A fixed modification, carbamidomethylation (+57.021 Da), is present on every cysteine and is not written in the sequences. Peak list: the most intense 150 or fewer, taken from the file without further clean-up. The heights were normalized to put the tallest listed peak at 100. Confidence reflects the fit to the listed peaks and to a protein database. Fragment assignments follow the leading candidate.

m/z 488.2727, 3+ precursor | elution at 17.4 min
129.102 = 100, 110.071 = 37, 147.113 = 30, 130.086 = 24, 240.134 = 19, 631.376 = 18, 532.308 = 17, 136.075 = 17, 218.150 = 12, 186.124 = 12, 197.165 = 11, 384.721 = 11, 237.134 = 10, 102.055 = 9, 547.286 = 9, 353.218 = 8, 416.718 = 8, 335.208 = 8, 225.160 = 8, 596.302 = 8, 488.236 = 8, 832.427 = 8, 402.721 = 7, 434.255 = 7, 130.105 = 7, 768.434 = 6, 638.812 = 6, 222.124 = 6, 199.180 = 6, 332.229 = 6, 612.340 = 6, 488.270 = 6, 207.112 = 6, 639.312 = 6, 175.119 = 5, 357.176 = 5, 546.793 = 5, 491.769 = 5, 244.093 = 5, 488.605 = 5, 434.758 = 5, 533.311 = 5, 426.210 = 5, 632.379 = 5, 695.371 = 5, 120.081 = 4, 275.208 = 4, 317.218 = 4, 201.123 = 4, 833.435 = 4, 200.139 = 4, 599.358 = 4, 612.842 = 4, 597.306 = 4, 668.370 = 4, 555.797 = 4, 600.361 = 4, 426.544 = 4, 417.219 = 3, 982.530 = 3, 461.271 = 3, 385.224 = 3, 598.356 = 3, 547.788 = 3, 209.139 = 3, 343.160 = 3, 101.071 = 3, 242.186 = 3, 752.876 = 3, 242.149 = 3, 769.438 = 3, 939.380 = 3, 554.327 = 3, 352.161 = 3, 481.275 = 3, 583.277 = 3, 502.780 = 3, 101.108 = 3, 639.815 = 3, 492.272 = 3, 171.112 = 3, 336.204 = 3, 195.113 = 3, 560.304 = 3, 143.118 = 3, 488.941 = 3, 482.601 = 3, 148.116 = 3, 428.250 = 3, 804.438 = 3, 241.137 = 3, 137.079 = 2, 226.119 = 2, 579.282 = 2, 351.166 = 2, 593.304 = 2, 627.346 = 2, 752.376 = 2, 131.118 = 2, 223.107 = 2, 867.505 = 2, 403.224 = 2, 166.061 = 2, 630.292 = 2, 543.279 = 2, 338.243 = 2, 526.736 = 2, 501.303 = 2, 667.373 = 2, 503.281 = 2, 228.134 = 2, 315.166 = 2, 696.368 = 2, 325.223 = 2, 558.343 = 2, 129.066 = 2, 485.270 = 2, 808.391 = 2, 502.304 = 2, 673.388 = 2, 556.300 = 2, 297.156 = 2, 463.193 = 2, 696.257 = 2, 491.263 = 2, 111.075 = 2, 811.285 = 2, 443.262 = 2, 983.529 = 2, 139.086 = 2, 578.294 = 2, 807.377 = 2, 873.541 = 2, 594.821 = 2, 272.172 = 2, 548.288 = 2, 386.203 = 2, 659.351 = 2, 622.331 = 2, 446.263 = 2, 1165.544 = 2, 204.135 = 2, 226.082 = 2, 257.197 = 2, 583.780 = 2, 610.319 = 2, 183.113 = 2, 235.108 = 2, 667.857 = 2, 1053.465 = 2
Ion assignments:
ion	m/z
immonium Q	101.071
immonium K	101.108
immonium E	102.055
immonium H	110.071
immonium H M+1	111.075
y1-H2O	129.102
y1-NH3	130.086
y1-H2O M+1	130.105
int(VA-CO)	143.118
y1	147.113
y1 M+1	148.116
int(VA)	171.112
int(GK)	186.124
int(VH-CO)	209.139
b2-H2O	222.124
b2-NH3	223.107
int(VH)	237.134
b2	240.134
b2 M+1	241.137
int(LQ)	242.149
int(KL)	242.186
int(QD)	244.093
y2-H2O	257.197
y2	275.208
int(EGK-H2O)	297.156
int(EGK)	315.166
a3	325.223
y3	332.229
b3-H2O	335.208
int(VHV)	336.204
int(QDV)	343.160
int(DVH)	352.161
b3	353.218
int(LQD)	357.176
y7²⁺	384.721
y7²⁺ M+1	385.224
int(AEGK)	386.203
b7²⁺	416.718
b7²⁺ M+1	417.219
y8²⁺	434.255
y8²⁺ M+1	434.758
y4-H2O	443.262
y4	461.271
b4	481.275
precursor-NH3³⁺	482.601
int(KLQD)	485.270
precursor³⁺	488.270
precursor³⁺ M+1	488.605
precursor³⁺ M+2	488.941
y9²⁺	491.769
y9²⁺ M+1	492.272
y5	532.308
y5 M+1	533.311
y10-H2O²⁺	546.793
y10-NH3²⁺	547.286
y10-NH3²⁺ M+1	547.788
y10-NH3²⁺ M+2	548.288
y10²⁺	555.797
y10²⁺ M+1	556.300
b5-H2O	578.294
b5-NH3	579.282
b5	596.302
b5 M+1	597.306
y11²⁺	612.340
y11²⁺ M+1	612.842
y6	631.376
y6 M+1	632.379
a6	667.373
b6	695.371
y7	768.434
y7 M+1	769.438
a7	804.438
b7	832.427
b7 M+1	833.435
y8	867.505
y9	982.530
y9 M+1	983.529
Candidate: (pyro)-QKLQDVHVAEGKK
Est. probability: 99%
Elemental formula: C64H107N19O20
Theoretical neutral mass: 1461.7940 Da
Error: +1.6 ppm
Share of listed intensity explained: 69%
Protein: Myosin light chain kinase, smooth muscle (MYLK, Q15746)
Taxon: Homo sapiens
Precursor neutral mass: 1461.796 Da
Residues the ladder does not order: Q1-K2

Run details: Origin (species): Homo sapiens. Digestion enzyme: trypsin. Peptides were fragmented with HCD and the spectra were recorded on Q Exactive.